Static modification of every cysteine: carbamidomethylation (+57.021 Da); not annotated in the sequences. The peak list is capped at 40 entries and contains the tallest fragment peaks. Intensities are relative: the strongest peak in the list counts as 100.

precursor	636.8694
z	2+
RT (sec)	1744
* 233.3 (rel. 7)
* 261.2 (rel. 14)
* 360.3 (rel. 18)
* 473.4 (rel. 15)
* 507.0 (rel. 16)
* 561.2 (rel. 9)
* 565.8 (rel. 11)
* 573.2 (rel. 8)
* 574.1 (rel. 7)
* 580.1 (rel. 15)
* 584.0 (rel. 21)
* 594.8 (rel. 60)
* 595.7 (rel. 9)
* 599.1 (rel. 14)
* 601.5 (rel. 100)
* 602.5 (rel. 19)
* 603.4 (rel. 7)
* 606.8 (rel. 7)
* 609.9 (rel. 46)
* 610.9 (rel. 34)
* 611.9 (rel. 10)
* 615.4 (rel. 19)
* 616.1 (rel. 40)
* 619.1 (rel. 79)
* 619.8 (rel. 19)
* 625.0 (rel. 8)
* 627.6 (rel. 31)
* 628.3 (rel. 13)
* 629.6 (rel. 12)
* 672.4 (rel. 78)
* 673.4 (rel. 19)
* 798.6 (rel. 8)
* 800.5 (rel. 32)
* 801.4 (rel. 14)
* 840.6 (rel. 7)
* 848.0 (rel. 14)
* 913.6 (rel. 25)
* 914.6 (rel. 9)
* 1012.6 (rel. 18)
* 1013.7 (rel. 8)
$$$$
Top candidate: FIVIQPGETIR
Probability correct: 0.90
Modified residues: none; Chemical formula: C59H97N15O16; Precursor error: +0.4 ppm; Observed mass: 1271.724 Da; Residues whose order the peaks leave open: F1-I2, P6-R11
Ions assigned: {"233.3": "a2", "261.2": "b2", "360.3": "b3", "473.4": "b4", "507.0": "y9++", "601.5": "b5", "602.5": "b5 13C", "627.6": "prec-H2O++", "672.4": "y6", "673.4": "y6 13C", "800.5": "y7", "801.4": "y7 13C", "913.6": "y8", "914.6": "y8 13C", "1012.6": "y9", "1013.7": "y9 13C"}

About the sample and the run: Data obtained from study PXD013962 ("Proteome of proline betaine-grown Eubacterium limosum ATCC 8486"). Sample species: Eubacterium limosum. The sample: strain: ATCC 8486; material: cells; medium: defined medium with 50 mM proline betaine; treatment: growth substrate proline betaine. The proteins had been digested by trypsin. What were the spectra measured on? Orbitrap Fusion. Fragment tolerance: 0.5 m/z.